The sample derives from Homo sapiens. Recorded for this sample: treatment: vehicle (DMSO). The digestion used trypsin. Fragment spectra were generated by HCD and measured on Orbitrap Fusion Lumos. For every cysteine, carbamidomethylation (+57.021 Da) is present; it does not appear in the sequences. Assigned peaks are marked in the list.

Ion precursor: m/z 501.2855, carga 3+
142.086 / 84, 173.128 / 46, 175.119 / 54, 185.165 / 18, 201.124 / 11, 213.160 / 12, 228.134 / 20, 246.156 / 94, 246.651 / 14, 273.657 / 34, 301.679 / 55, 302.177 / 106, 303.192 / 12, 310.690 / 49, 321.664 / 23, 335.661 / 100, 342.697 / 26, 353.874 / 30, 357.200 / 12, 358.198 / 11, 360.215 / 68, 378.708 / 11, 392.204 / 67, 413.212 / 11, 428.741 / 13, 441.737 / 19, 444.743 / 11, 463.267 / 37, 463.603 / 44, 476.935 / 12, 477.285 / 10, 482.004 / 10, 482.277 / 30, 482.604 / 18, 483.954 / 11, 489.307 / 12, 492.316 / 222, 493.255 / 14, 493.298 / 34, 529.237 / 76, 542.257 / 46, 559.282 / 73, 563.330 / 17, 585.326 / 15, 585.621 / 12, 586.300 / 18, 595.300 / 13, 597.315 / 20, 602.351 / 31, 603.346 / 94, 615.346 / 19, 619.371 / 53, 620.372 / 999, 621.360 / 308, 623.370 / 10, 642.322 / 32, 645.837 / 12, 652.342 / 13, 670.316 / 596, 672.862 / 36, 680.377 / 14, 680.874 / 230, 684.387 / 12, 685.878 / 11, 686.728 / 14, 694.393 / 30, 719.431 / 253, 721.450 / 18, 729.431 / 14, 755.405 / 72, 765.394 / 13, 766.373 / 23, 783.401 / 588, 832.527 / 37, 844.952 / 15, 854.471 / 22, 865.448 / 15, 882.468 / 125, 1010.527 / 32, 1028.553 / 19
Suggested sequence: unidentified
Measured neutral mass: 1500.835 Da